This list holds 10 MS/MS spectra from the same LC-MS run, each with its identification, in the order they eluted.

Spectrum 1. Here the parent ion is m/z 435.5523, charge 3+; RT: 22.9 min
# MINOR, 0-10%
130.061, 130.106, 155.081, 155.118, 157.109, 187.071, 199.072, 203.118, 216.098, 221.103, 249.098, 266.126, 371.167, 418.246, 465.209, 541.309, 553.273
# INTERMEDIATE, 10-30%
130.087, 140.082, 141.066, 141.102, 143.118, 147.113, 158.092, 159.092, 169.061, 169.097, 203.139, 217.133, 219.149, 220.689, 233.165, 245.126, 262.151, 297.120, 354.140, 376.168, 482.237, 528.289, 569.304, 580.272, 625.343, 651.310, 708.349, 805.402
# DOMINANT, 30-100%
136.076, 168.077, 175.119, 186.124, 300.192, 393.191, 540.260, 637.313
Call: QGEGKPAPFMSR, secure, 99%
Monoisotopic mass: 1303.6343 Da
Assignments: 141.102 is int PA-CO | 157.109 is y1-H2O | 158.092 is a2 | 168.077 is b2-H2O | 169.061 is b2-NH3 | 169.097 is int PA | 175.119 is y1 | 186.124 is int GK | 187.071 is int GE | 245.126 is y2-NH3 | 262.151 is y2 | 297.120 is b3-H2O | 354.140 is b4-H2O | 376.168 is y3-NH3 | 393.191 is y3 | 482.237 is b5-H2O | 540.260 is y4 | 580.272 is b6-NH3 | 637.313 is y5 | 651.310 is b7-NH3 | 708.349 is y6 | 805.402 is y7

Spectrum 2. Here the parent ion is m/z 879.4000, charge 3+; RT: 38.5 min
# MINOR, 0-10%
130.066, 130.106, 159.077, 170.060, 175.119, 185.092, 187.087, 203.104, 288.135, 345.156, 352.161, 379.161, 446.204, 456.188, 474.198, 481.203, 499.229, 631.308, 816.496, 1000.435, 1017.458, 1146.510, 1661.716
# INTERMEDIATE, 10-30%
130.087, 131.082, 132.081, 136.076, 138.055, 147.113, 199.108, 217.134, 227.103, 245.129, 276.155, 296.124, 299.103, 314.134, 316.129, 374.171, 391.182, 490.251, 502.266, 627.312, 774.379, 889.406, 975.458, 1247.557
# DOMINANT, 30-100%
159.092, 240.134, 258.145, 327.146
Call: GTWEKPFEPESTTEQDFHVDEK, secure, 99%
Monoisotopic mass: 2635.1714 Da
Assignments: 130.087 is y1-NH3 | 131.082 is a2 | 147.113 is y1 | 159.077 is b2 | 159.092 is imm W | 185.092 is int TT-H2O | 187.087 is y3-H2O^2 | 199.108 is int EP-CO | 203.104 is int TT | 217.134 is int PF-CO | 227.103 is int EP | 245.129 is int PF | 258.145 is y2-H2O | 276.155 is y2 | 288.135 is int TW | 296.124 is int PES-H2O | 314.134 is int PES | 316.129 is int WE | 327.146 is b3-H2O | 345.156 is b3 | 352.161 is int HVD | 374.171 is int PFE | 391.182 is y3 | 446.204 is a4 | 456.188 is b4-H2O | 474.198 is b4 | 481.203 is int HVDE | 490.251 is y4 | 499.229 is int DFHV | 502.266 is int EKPF | 627.312 is y5 | 774.379 is y6 | 889.406 is y7 | 975.458 is b8 | 1000.435 is y8-NH3 | 1017.458 is y8 | 1146.510 is y9 | 1247.557 is y10 | 1661.716 is y14

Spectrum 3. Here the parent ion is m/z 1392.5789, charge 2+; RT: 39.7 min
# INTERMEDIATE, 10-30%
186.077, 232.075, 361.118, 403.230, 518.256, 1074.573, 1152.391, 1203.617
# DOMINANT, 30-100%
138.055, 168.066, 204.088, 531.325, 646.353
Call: C[Carbamidomethyl]AEESC[Carbamidomethyl]FMHQADDEVTLDDRLDK, probable, 90%
Monoisotopic mass: 2783.1473 Da
Assignments: 232.075 is b2 | 361.118 is b3 | 531.325 is y4 | 646.353 is y5 | 1074.573 is y9 | 1152.391 is b9 | 1203.617 is y10

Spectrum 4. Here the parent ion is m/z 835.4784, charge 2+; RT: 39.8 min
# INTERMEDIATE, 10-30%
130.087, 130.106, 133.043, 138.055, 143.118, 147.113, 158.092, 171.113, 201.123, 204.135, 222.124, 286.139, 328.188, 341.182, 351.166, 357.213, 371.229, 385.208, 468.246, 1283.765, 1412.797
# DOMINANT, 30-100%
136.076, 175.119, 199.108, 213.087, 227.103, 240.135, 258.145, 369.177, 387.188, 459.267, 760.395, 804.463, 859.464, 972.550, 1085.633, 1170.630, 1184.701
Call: EKEVVLLVATEGQVR, secure, 99%
Monoisotopic mass: 1668.9410 Da
Assignments: 143.118 is int VA-CO | 158.092 is y1-NH3 | 171.113 is int VA | 175.119 is y1 | 240.135 is b2-H2O | 258.145 is b2 | 328.188 is int EVV | 357.213 is int KEV | 369.177 is b3-H2O | 387.188 is b3 | 459.267 is y4 | 468.246 is b4-H2O | 760.395 is y7 | 859.464 is y8 | 972.550 is y9 | 1085.633 is y10 | 1184.701 is y11 | 1283.765 is y12 | 1412.797 is y13

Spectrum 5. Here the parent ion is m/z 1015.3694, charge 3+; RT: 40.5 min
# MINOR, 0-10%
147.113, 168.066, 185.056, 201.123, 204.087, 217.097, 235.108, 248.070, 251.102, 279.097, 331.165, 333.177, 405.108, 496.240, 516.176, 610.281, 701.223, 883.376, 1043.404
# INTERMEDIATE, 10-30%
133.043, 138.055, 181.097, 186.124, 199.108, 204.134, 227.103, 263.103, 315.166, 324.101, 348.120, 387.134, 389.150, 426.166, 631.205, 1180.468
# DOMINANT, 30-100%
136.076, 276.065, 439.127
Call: FDYC[Carbamidomethyl]DIPEC[Carbamidomethyl]EDEC[Carbamidomethyl]MHC[Carbamidomethyl]SGENYEGK, probable, 90%
Monoisotopic mass: 3043.0711 Da
Assignments: 133.043 is imm C(cam) | 136.076 is imm Y | 147.113 is y1 | 186.124 is y2-H2O | 199.108 is int PE-CO | 204.134 is y2 | 227.103 is int PE | 235.108 is a2 | 248.070 is int C[Carbamidomethyl]S | 251.102 is int DY-CO | 263.103 is b2 | 276.065 is int C[Carbamidomethyl]D | 279.097 is int DY | 315.166 is y3-H2O | 324.101 is int YC[Carbamidomethyl] | 333.177 is y3 | 387.134 is int PEC[Carbamidomethyl] | 389.150 is int C[Carbamidomethyl]DI | 405.108 is int C[Carbamidomethyl]ED | 426.166 is b3 | 439.127 is int DYC[Carbamidomethyl] | 496.240 is y4 | 516.176 is int PEC[Carbamidomethyl]E | 610.281 is y5 | 631.205 is int PEC[Carbamidomethyl]ED | 701.223 is b5 | 883.376 is y8 | 1043.404 is y9 | 1180.468 is y10

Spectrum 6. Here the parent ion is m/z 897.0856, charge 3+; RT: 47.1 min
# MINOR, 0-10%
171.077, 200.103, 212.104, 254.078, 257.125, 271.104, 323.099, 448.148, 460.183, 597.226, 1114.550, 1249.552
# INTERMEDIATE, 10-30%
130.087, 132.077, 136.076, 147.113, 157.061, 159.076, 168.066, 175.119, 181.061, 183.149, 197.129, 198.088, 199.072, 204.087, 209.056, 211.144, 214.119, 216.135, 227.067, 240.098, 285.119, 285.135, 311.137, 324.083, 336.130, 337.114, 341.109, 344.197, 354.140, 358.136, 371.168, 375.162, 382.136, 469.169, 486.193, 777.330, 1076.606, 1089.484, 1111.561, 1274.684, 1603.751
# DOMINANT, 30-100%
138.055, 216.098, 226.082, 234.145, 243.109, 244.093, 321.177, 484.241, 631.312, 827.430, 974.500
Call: NENQQASASGVGSSNFHFPVFYSSK, secure, 99%
Monoisotopic mass: 2688.2205 Da
Assignments: 130.087 is y1-NH3 | 136.076 is imm Y | 147.113 is y1 | 159.076 is int AS | 197.129 is int PV | 200.103 is int QA | 214.119 is int GVG | 216.098 is a2 | 216.135 is y2-H2O | 226.082 is b2-H2O | 227.067 is b2-NH3 | 234.145 is y2 | 243.109 is int NQ | 244.093 is b2 | 257.125 is int QQ | 285.135 is int FH | 311.137 is int FY | 321.177 is y3 | 341.109 is b3-NH3 | 344.197 is int FPV | 358.136 is b3 | 371.168 is int NQQ | 469.169 is b4-NH3 | 484.241 is y4 | 486.193 is b4 | 597.226 is b5-NH3 | 631.312 is y5 | 827.430 is y7 | 974.500 is y8 | 1111.561 is y9 | 1603.751 is y14

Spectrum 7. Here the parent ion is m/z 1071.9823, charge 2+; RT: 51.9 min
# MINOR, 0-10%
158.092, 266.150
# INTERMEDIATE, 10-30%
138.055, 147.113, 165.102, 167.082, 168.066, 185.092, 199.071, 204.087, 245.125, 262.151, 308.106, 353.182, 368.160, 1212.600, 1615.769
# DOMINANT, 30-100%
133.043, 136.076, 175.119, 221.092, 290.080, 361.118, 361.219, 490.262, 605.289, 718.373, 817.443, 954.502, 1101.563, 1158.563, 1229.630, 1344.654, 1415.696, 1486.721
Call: YGFC[Carbamidomethyl]EAADQFHVLDEVSR, secure, 99%
Monoisotopic mass: 2141.9477 Da
Assignments: 133.043 is imm C(cam) | 136.076 is imm Y | 158.092 is y1-NH3 | 175.119 is y1 | 221.092 is b2 | 245.125 is y2-NH3 | 262.151 is y2 | 290.080 is int C[Carbamidomethyl]E | 308.106 is int FC[Carbamidomethyl] | 361.118 is int C[Carbamidomethyl]EA | 361.219 is y3 | 368.160 is b3 | 490.262 is y4 | 605.289 is y5 | 718.373 is y6 | 817.443 is y7 | 954.502 is y8 | 1101.563 is y9 | 1212.600 is y10-NH3 | 1229.630 is y10 | 1344.654 is y11 | 1415.696 is y12 | 1486.721 is y13 | 1615.769 is y14

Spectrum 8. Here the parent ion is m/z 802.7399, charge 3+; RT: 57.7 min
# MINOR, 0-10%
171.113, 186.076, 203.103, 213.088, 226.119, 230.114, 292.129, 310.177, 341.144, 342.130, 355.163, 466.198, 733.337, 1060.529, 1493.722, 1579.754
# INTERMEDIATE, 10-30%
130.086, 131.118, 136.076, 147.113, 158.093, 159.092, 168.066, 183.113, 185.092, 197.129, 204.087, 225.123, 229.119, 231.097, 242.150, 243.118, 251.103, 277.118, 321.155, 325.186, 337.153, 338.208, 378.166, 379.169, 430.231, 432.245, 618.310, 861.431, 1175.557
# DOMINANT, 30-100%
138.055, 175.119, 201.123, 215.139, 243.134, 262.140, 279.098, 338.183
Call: ELLQTELSGFLDAQKDADAVDK, probable, 90%
Monoisotopic mass: 2405.1962 Da
Assignments: 130.086 is y1-NH3 | 147.113 is y1 | 215.139 is a2 | 225.123 is b2-H2O | 243.134 is b2 | 262.140 is y2 | 292.129 is int SGF | 338.208 is b3-H2O | 432.245 is y4 | 618.310 is y6 | 733.337 is y7 | 861.431 is y8 | 1060.529 is y10 | 1175.557 is y11 | 1579.754 is y15

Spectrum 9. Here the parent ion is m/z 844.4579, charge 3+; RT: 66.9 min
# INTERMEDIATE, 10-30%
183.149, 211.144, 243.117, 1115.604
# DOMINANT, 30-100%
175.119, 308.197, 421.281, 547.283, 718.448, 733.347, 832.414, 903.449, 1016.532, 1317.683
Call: LPPLPVTPGMEGAGVVIAVGEGVTDR, probable, 90%
Monoisotopic mass: 2530.3465 Da
Assignments: 175.119 is y1 | 183.149 is a2 | 211.144 is b2 | 308.197 is b3 | 421.281 is b4 | 547.283 is y5 | 718.448 is b7 | 733.347 is y7 | 832.414 is y8 | 903.449 is y9 | 1016.532 is y10 | 1115.604 is y11 | 1317.683 is b14

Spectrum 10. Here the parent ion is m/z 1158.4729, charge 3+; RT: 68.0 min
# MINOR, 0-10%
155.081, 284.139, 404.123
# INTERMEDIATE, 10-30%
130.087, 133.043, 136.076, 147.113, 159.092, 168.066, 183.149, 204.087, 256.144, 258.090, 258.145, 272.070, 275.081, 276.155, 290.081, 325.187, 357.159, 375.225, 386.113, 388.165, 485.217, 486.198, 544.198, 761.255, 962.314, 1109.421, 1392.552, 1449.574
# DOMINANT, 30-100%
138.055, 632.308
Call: EC[Carbamidomethyl]NWQTC[Carbamidomethyl]PINC[Carbamidomethyl]LLGDYGPWSDC[Carbamidomethyl]DPC[Carbamidomethyl]VEK, probable, 90%
Monoisotopic mass: 3472.3927 Da
Assignments: 130.087 is y1-NH3 | 133.043 is imm C(cam) | 136.076 is imm Y | 147.113 is y1 | 155.081 is int GP | 159.092 is imm W | 256.144 is int PW-CO | 258.090 is int C[Carbamidomethyl]P | 258.145 is y2-H2O | 272.070 is b2-H2O | 275.081 is int C[Carbamidomethyl]N | 276.155 is y2 | 284.139 is int PW | 290.081 is b2 | 325.187 is int PIN | 357.159 is int PC[Carbamidomethyl]V | 375.225 is y3 | 386.113 is b3-H2O | 388.165 is int INC[Carbamidomethyl] | 404.123 is b3 | 485.217 is int C[Carbamidomethyl]PIN | 486.198 is int PWSD | 632.308 is y5 | 761.255 is int PWSDC[Carbamidomethyl]D | 962.314 is b7-NH3 | 1109.421 is y9 | 1392.552 is y11 | 1449.574 is y12

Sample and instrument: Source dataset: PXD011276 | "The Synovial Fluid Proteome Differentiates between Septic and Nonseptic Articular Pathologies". This sample is of Equus caballus origin. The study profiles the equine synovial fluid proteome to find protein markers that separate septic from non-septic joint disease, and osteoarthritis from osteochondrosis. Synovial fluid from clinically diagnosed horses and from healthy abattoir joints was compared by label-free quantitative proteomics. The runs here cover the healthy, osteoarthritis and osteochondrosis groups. Sample conditions: material: synovial fluid; health: healthy; collection: post mortem, abattoir; extract: ProteoMiner low-abundance protein enrichment, on-bead tryptic digest. Protease for the digest: trypsin. Which instrument? Q Exactive.